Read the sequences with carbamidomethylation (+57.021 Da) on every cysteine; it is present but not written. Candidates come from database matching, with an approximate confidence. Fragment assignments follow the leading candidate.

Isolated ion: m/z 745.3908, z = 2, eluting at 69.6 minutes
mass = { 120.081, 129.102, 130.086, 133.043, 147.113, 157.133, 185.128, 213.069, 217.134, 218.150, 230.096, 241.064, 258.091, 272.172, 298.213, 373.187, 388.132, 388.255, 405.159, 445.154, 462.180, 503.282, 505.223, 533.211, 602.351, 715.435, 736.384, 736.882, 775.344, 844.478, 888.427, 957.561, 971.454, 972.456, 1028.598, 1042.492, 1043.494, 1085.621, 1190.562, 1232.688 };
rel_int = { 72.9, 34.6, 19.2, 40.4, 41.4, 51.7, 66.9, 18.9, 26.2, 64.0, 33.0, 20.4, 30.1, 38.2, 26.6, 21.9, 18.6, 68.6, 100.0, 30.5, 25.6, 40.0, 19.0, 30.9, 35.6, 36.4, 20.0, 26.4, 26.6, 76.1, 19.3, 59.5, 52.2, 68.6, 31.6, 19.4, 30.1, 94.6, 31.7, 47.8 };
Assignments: 120.081 [imm F], 129.102 [y1-H2O], 130.086 [y1-NH3], 133.043 [a1], 147.113 [y1], 157.133 [internal AI-CO], 185.128 [internal AI], 218.150 [y2], 230.096 [a2], 258.091 [b2], 373.187 [internal PFGA], 388.255 [y4], 405.159 [b3], 462.180 [b4], 503.282 [y5], 602.351 [y6], 715.435 [y7], 736.384 [prec-H2O 2+], 736.882 [prec-NH3 2+], 775.344 [b7], 844.478 [y8], 888.427 [b8], 957.561 [y9], 1028.598 [y10], 1085.621 [y11], 1232.688 [y12]
Match: CPFGAIEIVDGIAK
Conf.: very strong
Mods: only the fixed ones
Elemental formula: C67H108N16O20S
Intensity explained: 73%
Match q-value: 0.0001
Source protein: 4Fe-4S dicluster domain-containing protein (GQ588_09500, A0A857DHM4)
Protein's organism: Dehalobacter restrictus

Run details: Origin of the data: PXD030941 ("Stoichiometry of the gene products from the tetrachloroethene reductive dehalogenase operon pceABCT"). Sample species: Dehalobacter restrictus. Proteins were cut into peptides with trypsin. MS2 spectra: HCD, acquired on Orbitrap Exploris 480.